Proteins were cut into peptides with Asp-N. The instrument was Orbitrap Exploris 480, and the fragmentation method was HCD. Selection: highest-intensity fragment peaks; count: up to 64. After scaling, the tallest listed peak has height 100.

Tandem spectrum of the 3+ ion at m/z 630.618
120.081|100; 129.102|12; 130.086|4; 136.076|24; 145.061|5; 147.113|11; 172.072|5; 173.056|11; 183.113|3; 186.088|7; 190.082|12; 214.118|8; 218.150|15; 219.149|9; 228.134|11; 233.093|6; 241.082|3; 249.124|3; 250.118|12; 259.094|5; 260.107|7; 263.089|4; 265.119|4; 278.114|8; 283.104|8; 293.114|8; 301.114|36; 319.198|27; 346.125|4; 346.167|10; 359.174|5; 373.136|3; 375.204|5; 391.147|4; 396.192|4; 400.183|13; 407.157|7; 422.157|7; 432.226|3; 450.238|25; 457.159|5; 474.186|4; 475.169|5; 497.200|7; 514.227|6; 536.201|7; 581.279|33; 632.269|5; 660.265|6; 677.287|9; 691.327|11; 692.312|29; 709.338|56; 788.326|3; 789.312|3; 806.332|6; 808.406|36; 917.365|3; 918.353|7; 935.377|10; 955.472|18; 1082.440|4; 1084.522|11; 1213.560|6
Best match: DGQVNYEEFVQMMTAK [99%]
Theoretical neutral mass: 1888.8335 Da
Share of listed intensity explained: 92%
Backbone bonds with an ion: 14 of 15
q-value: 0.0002
Observed mass: 1888.832 Da
Residues the ladder does not order: D1-G2
Annotated peaks: imm. F at 120.081; y1-H2O at 129.102; y1-NH3 at 130.086; imm. Y at 136.076; a2 at 145.061; y1 at 147.113; b2 at 173.056; GQ internal at 186.088; VN internal at 214.118; y2 at 218.150; QV internal at 228.134; MT internal at 233.093; EE-H2O internal at 241.082; NY-CO internal at 250.118; EE internal at 259.094; QM internal at 260.107; MM internal at 263.089; YE-CO internal at 265.119; NY internal at 278.114; b3-H2O at 283.104; YE internal at 293.114; b3 at 301.114; y3 at 319.198; y6-H2O^2 at 346.167; VQM internal at 359.174; FVQ internal at 375.204; QMM internal at 391.147; y7-NH3^2 at 396.192; b4 at 400.183; NYE internal at 407.157; YEE internal at 422.157; y4-H2O at 432.226; y4 at 450.238; b5-NH3 at 497.200; b5 at 514.227; NYEE internal at 536.201; y5 at 581.279; b6-NH3 at 660.265; b6 at 677.287; y6-H2O at 691.327; y6-NH3 at 692.312; y6 at 709.338; b7-H2O at 788.326; b7-NH3 at 789.312; b7 at 806.332; y7 at 808.406; b8-H2O at 917.365; b8-NH3 at 918.353; b8 at 935.377; y8 at 955.472; b9 at 1082.440; y9 at 1084.522; y10 at 1213.560